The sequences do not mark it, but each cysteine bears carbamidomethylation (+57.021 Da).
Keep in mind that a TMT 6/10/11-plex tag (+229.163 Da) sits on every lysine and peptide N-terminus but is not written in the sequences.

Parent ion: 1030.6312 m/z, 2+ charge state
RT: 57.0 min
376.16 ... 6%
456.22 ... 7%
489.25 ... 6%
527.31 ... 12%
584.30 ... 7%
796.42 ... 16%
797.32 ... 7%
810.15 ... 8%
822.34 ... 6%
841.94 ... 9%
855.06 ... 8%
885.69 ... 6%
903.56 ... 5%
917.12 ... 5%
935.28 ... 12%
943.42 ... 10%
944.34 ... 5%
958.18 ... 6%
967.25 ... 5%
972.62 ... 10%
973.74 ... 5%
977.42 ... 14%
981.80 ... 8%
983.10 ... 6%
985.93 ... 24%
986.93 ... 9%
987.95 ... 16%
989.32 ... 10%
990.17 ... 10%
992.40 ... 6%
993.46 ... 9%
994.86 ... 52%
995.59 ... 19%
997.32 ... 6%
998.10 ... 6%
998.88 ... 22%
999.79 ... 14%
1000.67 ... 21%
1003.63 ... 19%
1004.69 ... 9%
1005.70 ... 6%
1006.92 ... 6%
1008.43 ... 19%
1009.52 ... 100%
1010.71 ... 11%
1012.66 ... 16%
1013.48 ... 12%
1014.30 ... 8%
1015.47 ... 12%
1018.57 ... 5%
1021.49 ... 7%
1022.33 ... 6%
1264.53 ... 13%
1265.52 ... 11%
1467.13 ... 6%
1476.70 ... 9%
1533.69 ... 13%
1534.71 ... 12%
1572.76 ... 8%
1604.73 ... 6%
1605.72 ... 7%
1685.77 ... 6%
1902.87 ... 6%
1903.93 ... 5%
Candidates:
#1 LLAGPDTEVLSFVLK (0.90)
Mods: only the fixed ones; Chemical formula: C91[13C]8H164N18[15N]2O26; Calculated monoisotopic mass: 2059.2335 Da; Mass error: +7.0 ppm; Explained intensity: 23%; Protein match: Ras association domain-containing protein 5 (RASSF5, Q8WWW0); Taxon: Homo sapiens; Observed mass: 2059.248 Da
Annotation: 376.16 -> y1 +K; 489.25 -> y2 +L; 822.34 -> y5 +SFV; 935.28 -> y6 +L; 1264.53 -> y9 +TEV; 1476.70 -> y11 +PD; 1533.69 -> y12 +G; 1604.73 -> y13 +A; 456.22 -> b2 +LL; 527.31 -> b3 +A; 584.30 -> b4 +G; 796.42 -> b6 +PD; 1008.43 -> b8-H2O; 1021.49 -> prec-H2O++; 797.32 -> b6 iso1; 1265.52 -> y9 iso1; 1534.71 -> y12 iso1; 1605.72 -> y13 iso1

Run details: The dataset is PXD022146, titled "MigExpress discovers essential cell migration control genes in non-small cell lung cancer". The sample material stems from Homo sapiens. Sample conditions: material: cultured cells (cell lysate); medium: RPMI with 10% FBS. The protease here was trypsin. MS2 spectra: CID, acquired on Orbitrap Fusion Lumos. Fragments were measured at unit resolution, so match them within 0.5 m/z.